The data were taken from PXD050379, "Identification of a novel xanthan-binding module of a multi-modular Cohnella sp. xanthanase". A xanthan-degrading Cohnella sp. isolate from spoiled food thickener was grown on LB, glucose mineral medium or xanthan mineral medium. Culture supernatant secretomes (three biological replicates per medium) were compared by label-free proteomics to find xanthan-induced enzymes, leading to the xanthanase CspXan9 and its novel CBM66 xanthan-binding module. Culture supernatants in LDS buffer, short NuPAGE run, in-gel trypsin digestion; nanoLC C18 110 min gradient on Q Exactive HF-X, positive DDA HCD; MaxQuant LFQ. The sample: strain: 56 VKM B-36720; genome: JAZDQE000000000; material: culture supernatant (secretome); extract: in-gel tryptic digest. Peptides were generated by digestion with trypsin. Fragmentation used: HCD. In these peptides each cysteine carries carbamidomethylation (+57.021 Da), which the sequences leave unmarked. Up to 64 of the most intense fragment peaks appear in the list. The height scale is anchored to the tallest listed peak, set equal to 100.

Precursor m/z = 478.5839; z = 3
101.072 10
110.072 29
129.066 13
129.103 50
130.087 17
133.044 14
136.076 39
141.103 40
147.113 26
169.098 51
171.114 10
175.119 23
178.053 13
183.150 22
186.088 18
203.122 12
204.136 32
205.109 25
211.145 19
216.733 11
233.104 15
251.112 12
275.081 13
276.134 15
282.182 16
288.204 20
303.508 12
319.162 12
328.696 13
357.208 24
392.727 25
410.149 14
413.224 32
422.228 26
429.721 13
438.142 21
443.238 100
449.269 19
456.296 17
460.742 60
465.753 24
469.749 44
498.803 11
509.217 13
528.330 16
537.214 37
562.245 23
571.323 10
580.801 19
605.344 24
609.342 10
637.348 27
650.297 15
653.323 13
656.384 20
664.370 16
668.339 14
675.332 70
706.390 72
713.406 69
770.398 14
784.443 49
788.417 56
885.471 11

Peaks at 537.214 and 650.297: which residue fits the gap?
Here the gap is 113.083, a match for leucine or isoleucine (L/I) with its residue mass of 113.084.

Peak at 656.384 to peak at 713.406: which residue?
The gap is 57.022, which matches glycine (G), residue mass 57.021.

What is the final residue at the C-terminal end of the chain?
It is lysine (K).

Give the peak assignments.
101.072  imm(Q)
129.103  y1-H2O
130.087  y1-NH3
133.044  a1
136.076  imm(Y)
147.113  y1
186.088  int. AGG
275.081  b3
328.696  y6++
357.208  y7++
392.727  y8++
410.149  a4
413.224  int. GAQR
438.142  b4
449.269  y9++
498.803  y10++
509.217  a5
528.330  y4
537.214  b5
637.348  y13++
650.297  b6
656.384  y6
713.406  y7
784.443  y8

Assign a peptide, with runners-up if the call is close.
CGGYVLAGGAQRPK (99%)

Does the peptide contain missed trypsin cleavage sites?
No, none.

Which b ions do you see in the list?
b3, b4, b5 and b6.

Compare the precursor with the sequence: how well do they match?
That is an error of +3.7 ppm, since the calculated m/z is 478.5821.